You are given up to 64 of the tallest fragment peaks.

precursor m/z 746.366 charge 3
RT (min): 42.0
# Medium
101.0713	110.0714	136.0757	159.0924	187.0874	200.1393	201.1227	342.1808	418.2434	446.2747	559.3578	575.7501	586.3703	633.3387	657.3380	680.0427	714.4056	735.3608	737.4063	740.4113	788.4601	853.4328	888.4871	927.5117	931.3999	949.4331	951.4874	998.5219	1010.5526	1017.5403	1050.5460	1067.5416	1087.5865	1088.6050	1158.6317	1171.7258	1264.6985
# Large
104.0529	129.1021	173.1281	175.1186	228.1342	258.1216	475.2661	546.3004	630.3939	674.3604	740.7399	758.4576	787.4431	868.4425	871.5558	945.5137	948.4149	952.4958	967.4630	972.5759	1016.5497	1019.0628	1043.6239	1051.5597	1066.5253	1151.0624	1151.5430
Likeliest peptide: AWNDYINAMAAAGTLQAGGVSR 99%
Formula: C96H149N29O31S | Calculated monoisotopic mass: 2236.0695 Da | Explained intensity: 37% | Cleavages seen: 13 of 21 | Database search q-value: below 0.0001 | From protein: Serine/threonine protein kinase (Amuc_1994, B2UP34) | Precursor neutral mass: 2236.076 Da
Ion assignments: 101.0713 is imm(Q), 104.0529 is imm(M), 136.0757 is imm(Y), 159.0924 is imm(W), 175.1186 is y1, 258.1216 is b2, 418.2434 is y4, 475.2661 is y5, 546.3004 is y6, 657.3380 is y7-NH3, 674.3604 is y7, 787.4431 is y8, 888.4871 is y9, 927.5117 is y10-H2O, 931.3999 is b8-NH3, 945.5137 is y10, 948.4149 is b8, 998.5219 is y11-H2O, 1016.5497 is y11, 1087.5865 is y12, 1158.6317 is y13

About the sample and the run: organism=Akkermansia muciniphila ATCC BAA-835. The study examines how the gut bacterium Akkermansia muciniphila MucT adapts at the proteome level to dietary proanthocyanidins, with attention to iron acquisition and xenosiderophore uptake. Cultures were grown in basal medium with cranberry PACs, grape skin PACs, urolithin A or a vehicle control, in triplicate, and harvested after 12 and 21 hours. Recorded for this sample: strain: MucT (ATCC BAA-835); material: cells; medium: basal medium; treatment: vehicle control; time: 12 h. The proteins were cleaved with trypsin. MS2 spectra: HCD, acquired on Orbitrap Exploris 480.